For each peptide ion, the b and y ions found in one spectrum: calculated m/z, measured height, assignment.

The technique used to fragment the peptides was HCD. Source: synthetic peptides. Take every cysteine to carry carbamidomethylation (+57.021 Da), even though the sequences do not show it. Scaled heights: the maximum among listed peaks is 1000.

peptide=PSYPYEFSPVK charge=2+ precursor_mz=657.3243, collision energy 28
```text
- 147.113   188 = y1
- 185.092   371 = b2
- 343.234   89 = y3
- 348.155   277 = b3
- 430.266   60 = y4
- 445.208   22 = b4
- 483.750   162 = y8^2
- 565.282   277 = y9^2
- 577.334   59 = y5
- 608.271   21 = b5
- 706.377   63 = y6
- 869.440   125 = y7
- 966.493   1000 = y8
- 1129.556   246 = y9
- 1167.536   46 = b10
- 1216.589   214 = y10
```

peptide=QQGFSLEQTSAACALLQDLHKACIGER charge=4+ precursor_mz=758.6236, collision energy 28
```text
- 175.119   70 = y1
- 257.124   160 = b2
- 314.146   30 = b3
- 361.183   46 = y3
- 461.214   74 = b4
- 474.267   25 = y4
- 480.586   11 = y12^3
- 485.748   44 = y8^2
- 541.959   28 = y14^3
- 542.290   115 = y9^2
- 548.246   80 = b5
- 595.303   195 = y15^3
- 599.803   71 = y10^2
- 618.982   174 = y16^3
- 634.298   43 = y5
- 642.661   112 = y17^3
- 661.330   206 = b6
- 663.833   225 = y11^2
- 671.672   155 = y18^3
- 705.335   225 = y6
- 705.354   225 = y19^3
- 720.375   523 = y12^2
- 748.040   113 = y20^3
- 776.917   509 = y13^2
- 790.373   201 = b7
- 791.055   82 = y21^3
- 812.435   585 = y14^2
- 828.749   62 = y22^3
- 833.430   64 = y7
- 857.760   105 = y23^3
- 892.451   846 = y15^2
- 918.432   109 = b8
- 925.790   39 = y25^3
- 927.969   1000 = y16^2
- 963.488   519 = y17^2
- 970.489   56 = y8
- 1007.004   614 = y18^2
- 1019.479   40 = b9
- 1057.528   395 = y19^2
- 1083.573   39 = y9
- 1121.557   118 = y20^2
- 1186.078   44 = y21^2
- 1248.585   20 = b12
- 1326.658   22 = y11
```

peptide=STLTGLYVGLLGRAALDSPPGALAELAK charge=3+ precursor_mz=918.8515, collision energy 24
```text
- 147.113   113 = y1
- 189.087   116 = b2
- 218.150   59 = y2
- 302.171   95 = b3
- 403.219   200 = b4
- 460.240   48 = b5
- 483.785   1000 = y10^2
- 527.301   192 = y11^2
- 573.324   240 = b6
- 641.356   55 = y13^2
- 644.398   69 = y6
- 666.388   128 = b13^2
- 701.906   224 = b14^2
- 736.388   153 = b7
- 737.425   295 = b15^2
- 790.444   169 = y16^2
- 793.967   200 = b16^2
- 818.954   553 = y17^2
- 835.456   221 = b8
- 851.480   231 = b17^2
- 869.509   396 = y9
- 875.497   318 = y18^2
- 892.477   128 = b9
- 894.996   339 = b18^2
- 932.039   188 = y19^2
- 943.523   99 = b19^2
- 960.549   976 = y20^2
- 966.562   758 = y10
- 992.049   155 = b20^2
- 1005.562   121 = b10
- 1010.083   559 = y21^2
- 1053.594   339 = y11
- 1091.615   721 = y22^2
- 1118.646   127 = b11
- 1148.139   112 = b24^2
- 1148.157   112 = y23^2
- 1168.621   375 = y12
- 1176.668   425 = y24^2
- 1227.192   347 = y25^2
- 1281.705   148 = y13
- 1788.985   97 = b18
```

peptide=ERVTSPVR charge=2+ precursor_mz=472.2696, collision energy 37
```text
- 175.119   1000 = y1
- 274.187   22 = y2
- 280.164   10 = y5^2
- 286.151   173 = b2
- 287.153   31 = b5^2
- 335.680   49 = b6^2
- 371.240   212 = y3
- 385.214   33 = b7^2
- 385.219   33 = b3
- 407.748   745 = y7^2
- 458.272   301 = y4
- 486.267   44 = b4
- 559.320   609 = y5
- 573.299   640 = b5
- 658.388   574 = y6
- 670.352   34 = b6
- 769.420   201 = b7
```

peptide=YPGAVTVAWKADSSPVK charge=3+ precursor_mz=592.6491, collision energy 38
```text
- 147.113   1000 = y1
- 246.181   133 = y2
- 261.123   173 = b2
- 318.145   94 = b3
- 343.234   522 = y3
- 389.182   91 = b4
- 416.232   91 = y8^2
- 430.266   130 = y4
- 509.272   74 = y9^2
- 517.298   403 = y5
- 544.790   122 = y10^2
- 594.325   67 = y11^2
- 632.325   240 = y6
- 644.848   113 = y12^2
- 694.383   83 = y13^2
- 703.362   699 = y7
- 758.412   142 = y15^2
- 806.938   48 = y16^2
- 831.457   427 = y8
- 1017.536   320 = y9
- 1088.573   354 = y10
- 1187.642   113 = y11
- 1288.690   116 = y12
```

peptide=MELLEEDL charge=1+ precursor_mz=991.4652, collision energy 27
```text
- 132.102   30 = y1
- 247.129   63 = y2
- 261.090   480 = b2
- 374.174   1000 = b3
- 376.171   60 = y3
- 505.214   66 = y4
- 616.301   178 = b5
- 618.298   78 = y5
- 731.382   46 = y6
- 745.344   98 = b6
- 860.371   95 = b7
```

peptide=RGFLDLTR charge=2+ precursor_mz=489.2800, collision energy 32
```text
- 175.119   433 = y1
- 214.130   10 = b2
- 276.167   28 = y2
- 361.198   23 = b3
- 389.251   821 = y3
- 474.282   81 = b4
- 504.278   47 = y4
- 589.309   1000 = b5
- 617.362   47 = y5
- 702.393   202 = b6
- 764.430   70 = y6
- 803.441   168 = b7
- 821.452   271 = y7
```

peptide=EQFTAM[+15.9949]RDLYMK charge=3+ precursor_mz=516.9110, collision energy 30
```text
- 147.113   500 = y1
- 258.108   115 = b2
- 278.153   296 = y2
- 405.177   29 = b3
- 413.218   85 = y6^2
- 441.217   123 = y3
- 486.736   178 = y7^2
- 522.254   624 = y8^2
- 554.301   146 = y4
- 572.778   1000 = y9^2
- 646.312   971 = y10^2
- 669.328   29 = y5
- 701.810   89 = b11^2
- 710.342   34 = y11^2
```